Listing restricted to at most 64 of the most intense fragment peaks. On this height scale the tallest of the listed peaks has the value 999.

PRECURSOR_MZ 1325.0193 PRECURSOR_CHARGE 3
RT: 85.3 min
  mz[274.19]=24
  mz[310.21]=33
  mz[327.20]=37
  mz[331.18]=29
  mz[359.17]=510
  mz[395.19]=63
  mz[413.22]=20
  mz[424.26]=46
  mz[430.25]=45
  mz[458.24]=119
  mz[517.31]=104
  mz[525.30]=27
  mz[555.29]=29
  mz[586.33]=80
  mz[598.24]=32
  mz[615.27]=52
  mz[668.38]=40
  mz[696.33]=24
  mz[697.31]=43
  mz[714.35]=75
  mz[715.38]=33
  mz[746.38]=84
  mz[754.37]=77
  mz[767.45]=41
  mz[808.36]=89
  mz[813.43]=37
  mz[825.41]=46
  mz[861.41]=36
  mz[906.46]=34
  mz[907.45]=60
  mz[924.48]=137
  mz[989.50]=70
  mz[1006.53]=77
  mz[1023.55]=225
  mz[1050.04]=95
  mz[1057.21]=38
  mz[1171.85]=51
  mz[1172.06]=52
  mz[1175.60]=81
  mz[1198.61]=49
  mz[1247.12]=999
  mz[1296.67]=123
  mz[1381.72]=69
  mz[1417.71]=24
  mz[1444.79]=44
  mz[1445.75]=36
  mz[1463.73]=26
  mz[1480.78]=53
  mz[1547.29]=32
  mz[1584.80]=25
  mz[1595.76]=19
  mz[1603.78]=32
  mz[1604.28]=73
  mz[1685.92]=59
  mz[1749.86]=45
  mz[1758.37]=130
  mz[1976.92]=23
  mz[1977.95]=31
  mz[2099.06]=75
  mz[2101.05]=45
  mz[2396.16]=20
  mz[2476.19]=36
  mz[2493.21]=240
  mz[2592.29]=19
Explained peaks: 517.31 = y5 | 746.38 = y7 | 861.41 = y8 | 989.50 = y9 | 1175.60 = y11 | 1444.79 = y14 | 1685.92 = y16 | 2099.06 = y20 | 1050.04 = y20(2+) | 2396.16 = y23 | 1198.61 = y23(2+) | 2493.21 = y24 | 1247.12 = y24(2+) | 2592.29 = y25 | 1296.67 = y25(2+) | 1603.78 = y31(2+) | 1758.37 = y34(2+) | 359.17 = b3 | 458.24 = b4 | 555.29 = b5 | 668.38 = b6 | 767.45 = b7 | 1381.72 = b13 | 1480.78 = b14 | 2476.19 = y24-NH3 | 1749.86 = y34-NH3(2+) | 1463.73 = b14-NH3 | 331.18 = a3 | 430.25 = a4 | 310.21 = int(IVP) | 327.20 = int(NIV) | 395.19 = int(PPAE) | 424.26 = int(NIVP) | 525.30 = int(PIVNT) | 1604.28 = y31(2+)+i
Interpretation: MNIVPIVNTNDAVVPPAEPNSDLQGVISVKDNDSLAAR 90%
Mods: none
Formula: C170H282N48O59S
Calculated mass: 3972.0262 Da
Share of listed intensity explained: 70%
Bonds covered: 16 of 37
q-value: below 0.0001
Taxon: Mus musculus
Order not shown by the fragments: M1-I3, N8-V13, P16-E18, P19-D22, L23-Q24, G25-I27, S28-V29, N32-D33, S34-R38

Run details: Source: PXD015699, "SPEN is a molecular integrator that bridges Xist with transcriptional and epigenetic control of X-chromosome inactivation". Origin (species): Mus musculus. Digest: trypsin. Instrument and fragmentation method: Q Exactive HF-X, HCD.